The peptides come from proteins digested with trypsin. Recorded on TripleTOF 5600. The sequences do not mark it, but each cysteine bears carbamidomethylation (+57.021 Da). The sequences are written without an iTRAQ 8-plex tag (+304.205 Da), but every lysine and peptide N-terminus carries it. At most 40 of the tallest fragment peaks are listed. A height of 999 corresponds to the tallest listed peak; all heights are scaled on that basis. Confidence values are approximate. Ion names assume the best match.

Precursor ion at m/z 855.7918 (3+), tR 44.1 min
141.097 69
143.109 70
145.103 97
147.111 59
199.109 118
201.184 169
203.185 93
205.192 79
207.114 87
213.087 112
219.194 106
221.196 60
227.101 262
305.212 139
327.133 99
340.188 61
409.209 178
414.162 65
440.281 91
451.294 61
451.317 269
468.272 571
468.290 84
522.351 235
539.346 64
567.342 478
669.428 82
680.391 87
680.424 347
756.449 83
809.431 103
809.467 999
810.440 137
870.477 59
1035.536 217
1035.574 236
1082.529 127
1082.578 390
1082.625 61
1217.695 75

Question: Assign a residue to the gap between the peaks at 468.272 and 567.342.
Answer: Difference 99.070, in line with valine (V) (residue mass 99.068).

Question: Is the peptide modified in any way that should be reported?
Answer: No, nothing to report.

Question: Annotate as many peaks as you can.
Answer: int TP (199.11); int PD (213.09); int EP (227.10); intact tag (305.21); int LEP (340.19); int PDNS (414.16); a1+ (440.28); y1+ (451.32); b1+ (468.27); y2+ (522.35); a2+ (539.35); b2+ (567.34); y3+ (669.43); b3+ (680.42); y4+ (756.45); b4+ (809.47); b6+ (1035.57); y7+ (1082.58)

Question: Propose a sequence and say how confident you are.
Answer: YVLEPEISFTPDNSFAK (near certain)

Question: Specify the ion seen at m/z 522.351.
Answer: m/z 522.351 is identified as y2+, representing the last 2 residues (AK), charge 1+.

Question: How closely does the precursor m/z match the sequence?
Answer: m/z (calc) = 855.7947; error = -3.4 ppm.